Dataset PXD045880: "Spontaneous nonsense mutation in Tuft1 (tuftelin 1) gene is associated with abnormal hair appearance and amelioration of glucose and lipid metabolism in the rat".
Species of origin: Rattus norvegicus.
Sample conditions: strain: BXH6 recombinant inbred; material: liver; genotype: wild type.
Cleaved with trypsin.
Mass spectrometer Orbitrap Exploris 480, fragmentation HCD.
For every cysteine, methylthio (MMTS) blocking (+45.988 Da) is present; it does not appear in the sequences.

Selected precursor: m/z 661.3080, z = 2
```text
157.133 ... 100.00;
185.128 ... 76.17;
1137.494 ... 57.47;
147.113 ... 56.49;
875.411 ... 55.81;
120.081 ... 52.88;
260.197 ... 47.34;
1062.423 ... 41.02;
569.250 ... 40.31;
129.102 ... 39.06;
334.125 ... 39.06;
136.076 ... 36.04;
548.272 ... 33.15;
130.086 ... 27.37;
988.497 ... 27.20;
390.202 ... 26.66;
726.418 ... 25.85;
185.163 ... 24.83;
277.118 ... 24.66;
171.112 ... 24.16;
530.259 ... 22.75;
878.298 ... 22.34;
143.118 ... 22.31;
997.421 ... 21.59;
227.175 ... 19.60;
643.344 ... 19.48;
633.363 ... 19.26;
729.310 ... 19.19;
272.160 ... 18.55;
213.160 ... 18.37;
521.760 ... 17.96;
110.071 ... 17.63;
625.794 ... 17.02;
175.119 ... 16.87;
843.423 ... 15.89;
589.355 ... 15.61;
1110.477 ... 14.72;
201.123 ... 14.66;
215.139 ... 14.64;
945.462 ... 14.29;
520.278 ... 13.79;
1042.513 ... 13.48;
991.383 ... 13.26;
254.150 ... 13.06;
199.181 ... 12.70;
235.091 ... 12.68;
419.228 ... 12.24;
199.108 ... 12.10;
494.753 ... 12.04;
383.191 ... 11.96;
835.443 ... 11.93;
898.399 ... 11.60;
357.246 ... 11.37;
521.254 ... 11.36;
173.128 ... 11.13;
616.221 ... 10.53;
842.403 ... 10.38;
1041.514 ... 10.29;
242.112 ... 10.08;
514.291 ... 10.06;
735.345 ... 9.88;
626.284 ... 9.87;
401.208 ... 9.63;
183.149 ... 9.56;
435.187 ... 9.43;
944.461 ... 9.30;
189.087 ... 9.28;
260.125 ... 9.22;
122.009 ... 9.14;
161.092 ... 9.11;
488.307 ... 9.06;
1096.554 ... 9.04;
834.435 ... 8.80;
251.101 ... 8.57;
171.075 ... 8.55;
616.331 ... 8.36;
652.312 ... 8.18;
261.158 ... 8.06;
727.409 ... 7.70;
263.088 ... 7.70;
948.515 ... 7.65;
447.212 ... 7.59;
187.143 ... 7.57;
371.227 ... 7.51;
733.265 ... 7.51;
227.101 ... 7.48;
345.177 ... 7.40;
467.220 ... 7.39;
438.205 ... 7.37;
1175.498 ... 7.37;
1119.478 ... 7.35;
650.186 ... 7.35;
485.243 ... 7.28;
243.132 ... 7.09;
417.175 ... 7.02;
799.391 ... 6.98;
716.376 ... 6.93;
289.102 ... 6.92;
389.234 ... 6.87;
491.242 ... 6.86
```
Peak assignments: imm. H 110.071; y1-H2O 129.102; y1-NH3 130.086; y1 147.113; a2 157.133; internal TV-CO 173.128; b2 185.128; internal TV 201.123; internal EI-CO 215.139; internal LC-CO 235.091; internal EI 243.132; y2 260.197; internal LC 263.088; b3 334.125; y3-H2O 371.227; y7++ 438.205; b4 447.212; y4 488.307; y8++ 494.753; y9++ 569.250; y5 589.355; y10++ 625.794; y6 726.418; b6 733.265; y7 875.411; y8 988.497; b9 1062.423; y9-H2O 1119.478; y9 1137.494; b10 1175.498
Proposed peptide: ALCLCHTVEIK (99%)
PTMs: only the fixed ones
Molecular formula: C55H96N14O15S4
Bonds covered: 9 of 10
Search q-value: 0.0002
From protein: Phospholipid-transporting ATPase (Atp11c, D3ZFC5)
Stretches of unproven order: V8-E9